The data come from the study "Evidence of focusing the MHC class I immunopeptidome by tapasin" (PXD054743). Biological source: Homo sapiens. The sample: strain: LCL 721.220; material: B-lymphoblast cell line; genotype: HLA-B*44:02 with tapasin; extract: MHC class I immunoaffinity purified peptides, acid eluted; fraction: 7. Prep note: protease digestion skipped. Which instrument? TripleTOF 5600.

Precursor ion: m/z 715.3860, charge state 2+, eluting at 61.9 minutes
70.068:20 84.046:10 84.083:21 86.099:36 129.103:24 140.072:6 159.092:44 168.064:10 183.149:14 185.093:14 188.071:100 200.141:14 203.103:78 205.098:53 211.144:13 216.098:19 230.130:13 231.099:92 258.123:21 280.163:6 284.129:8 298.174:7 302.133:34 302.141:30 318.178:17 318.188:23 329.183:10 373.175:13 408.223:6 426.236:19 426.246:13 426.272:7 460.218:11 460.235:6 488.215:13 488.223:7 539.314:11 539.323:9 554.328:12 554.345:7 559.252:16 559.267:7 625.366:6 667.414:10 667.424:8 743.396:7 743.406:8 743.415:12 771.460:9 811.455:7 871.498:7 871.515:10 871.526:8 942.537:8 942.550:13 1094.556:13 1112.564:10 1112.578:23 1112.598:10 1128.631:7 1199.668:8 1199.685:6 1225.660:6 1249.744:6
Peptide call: TEAWAKPLSQLW - 0.99
PTMs: none
Elemental formula: C68H100N16O18
Precursor mass error: +12.1 ppm
Share of listed intensity explained: 60%
Cleavages seen: 7 of 11
Protein match: Lysine-specific demethylase 4A (KDM4A, O75164)
Position in protein: 633-644
Measured neutral mass: 1428.757 Da
Fragment ions: [(231.10, "b2"), (203.10, "a2"), (205.10, "y1"), (159.09, "W immonium"), (86.10, "L/I immonium"), (302.13, "b3"), (1112.58, "b10"), (258.12, "int. AW"), (70.07, "P immonium"), (216.10, "int. SQ"), (426.24, "int. PLSQ"), (318.18, "y2"), (559.25, "b5"), (183.15, "int. PL-CO"), (200.14, "int. AK"), (488.22, "b4"), (1094.56, "b10-H2O"), (230.13, "int. AW-CO"), (211.14, "int. PL"), (460.22, "a4"), (329.18, "int. LSQ"), (84.05, "E-H2O immonium"), (539.32, "int. PLSQL"), (743.41, "y6"), (942.54, "y8"), (1199.67, "y10"), (284.13, "b3-H2O"), (298.17, "int. PLS"), (871.50, "y7"), (1128.63, "y9"), (426.27, "int. KPLS"), (1225.66, "b11")]